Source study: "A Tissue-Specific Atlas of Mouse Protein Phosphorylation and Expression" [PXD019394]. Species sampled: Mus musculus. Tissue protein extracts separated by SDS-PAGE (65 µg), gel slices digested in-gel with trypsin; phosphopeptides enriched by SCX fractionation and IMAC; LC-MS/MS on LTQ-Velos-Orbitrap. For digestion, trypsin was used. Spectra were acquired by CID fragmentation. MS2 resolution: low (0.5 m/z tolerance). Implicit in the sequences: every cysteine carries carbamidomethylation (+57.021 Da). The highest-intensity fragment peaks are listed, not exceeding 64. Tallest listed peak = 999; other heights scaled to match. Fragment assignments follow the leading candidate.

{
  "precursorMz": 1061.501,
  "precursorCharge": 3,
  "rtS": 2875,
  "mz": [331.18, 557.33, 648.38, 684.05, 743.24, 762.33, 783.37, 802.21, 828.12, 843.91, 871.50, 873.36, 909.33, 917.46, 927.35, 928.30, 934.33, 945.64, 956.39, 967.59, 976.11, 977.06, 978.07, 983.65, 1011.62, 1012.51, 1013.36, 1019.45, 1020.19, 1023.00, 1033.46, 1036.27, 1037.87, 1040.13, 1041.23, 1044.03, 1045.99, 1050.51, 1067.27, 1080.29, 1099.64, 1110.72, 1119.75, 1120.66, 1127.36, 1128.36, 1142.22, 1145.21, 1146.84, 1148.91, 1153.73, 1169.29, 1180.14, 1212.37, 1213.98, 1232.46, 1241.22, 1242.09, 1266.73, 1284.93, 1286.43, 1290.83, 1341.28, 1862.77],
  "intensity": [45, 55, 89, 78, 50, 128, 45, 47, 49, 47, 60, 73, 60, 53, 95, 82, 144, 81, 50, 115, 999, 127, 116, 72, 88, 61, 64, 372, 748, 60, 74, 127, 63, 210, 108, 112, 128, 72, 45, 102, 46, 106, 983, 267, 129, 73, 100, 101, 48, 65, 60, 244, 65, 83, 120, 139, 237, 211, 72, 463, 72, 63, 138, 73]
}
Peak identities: 648.38 y6, 762.33 y7 +N, 934.33 y9 +TA, 1033.46 y10 +V, 976.11 y19++, 1019.45 y20++ +S, 1119.75 y22++ +LS, 1169.29 y23++ +V, 1212.37 y24++ +S, 1241.22 y25++ +G, 1284.93 y26++ +S, 1341.28 y27++ +L, 1232.46 b13, 1862.77 b19, 1127.36 b12-H2O, 927.35 y18++ or b10-H2O, 1128.36 b12-H2O M+1
Plausible peptides:
1) GSDELLSGSVLSSPNSNMSGMVVTANGNDSKK - 90%
Chemical formula: C128H216N38O52S2; Source protein: Polypyrimidine tract-binding protein 2 (Ptbp2, Q91Z31); Position in protein: 15-46; Species: Mus musculus; Residues whose order the peaks leave open: G1-L5, L11-S12, P14-S19, G20-V22, T24-A25, G27-K32